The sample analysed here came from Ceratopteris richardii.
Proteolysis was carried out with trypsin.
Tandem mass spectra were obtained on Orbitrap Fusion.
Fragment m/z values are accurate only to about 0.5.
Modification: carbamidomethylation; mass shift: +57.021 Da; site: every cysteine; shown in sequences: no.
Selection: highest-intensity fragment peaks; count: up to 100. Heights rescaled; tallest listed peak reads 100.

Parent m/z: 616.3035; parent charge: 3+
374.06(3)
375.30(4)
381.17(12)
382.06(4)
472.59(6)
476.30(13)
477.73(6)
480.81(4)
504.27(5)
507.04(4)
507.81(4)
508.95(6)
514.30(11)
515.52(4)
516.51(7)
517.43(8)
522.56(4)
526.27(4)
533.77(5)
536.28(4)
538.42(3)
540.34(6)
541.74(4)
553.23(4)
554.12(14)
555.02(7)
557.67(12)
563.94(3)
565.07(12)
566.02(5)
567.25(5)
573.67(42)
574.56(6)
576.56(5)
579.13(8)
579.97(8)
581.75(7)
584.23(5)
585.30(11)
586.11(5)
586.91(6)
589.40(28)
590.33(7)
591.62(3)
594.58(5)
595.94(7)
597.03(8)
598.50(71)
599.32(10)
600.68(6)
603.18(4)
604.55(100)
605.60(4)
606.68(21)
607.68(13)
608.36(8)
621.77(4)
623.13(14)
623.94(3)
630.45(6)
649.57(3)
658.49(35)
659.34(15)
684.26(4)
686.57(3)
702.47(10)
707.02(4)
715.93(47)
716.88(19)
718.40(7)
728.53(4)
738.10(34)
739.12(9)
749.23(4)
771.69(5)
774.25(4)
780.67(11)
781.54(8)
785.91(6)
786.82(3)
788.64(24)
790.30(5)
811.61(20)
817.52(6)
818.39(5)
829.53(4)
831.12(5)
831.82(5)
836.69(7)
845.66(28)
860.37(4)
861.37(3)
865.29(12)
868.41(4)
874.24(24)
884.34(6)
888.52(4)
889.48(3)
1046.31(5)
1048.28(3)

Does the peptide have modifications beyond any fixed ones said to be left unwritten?
The answer is no.

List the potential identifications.
EGTEDAVEAVKDVVEEK (0.95)

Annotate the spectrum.
  504.27 y4
  573.67 y10^2 or y16^3
  585.30 y5-18 or b6-18
  623.13 y11^2 or b12^2
  658.49 y12^2
  702.47 b7
  715.93 y13^2
  718.40 y6
  780.67 y14^2

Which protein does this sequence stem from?
S1 motif domain-containing protein (KP509_32G048200, A0A8T2QT36), residues 392 to 408.

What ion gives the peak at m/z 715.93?
Peak m/z 715.93 -> y13^2: the last 13 residues (DAVEAVKDVVEEK), charge 2+.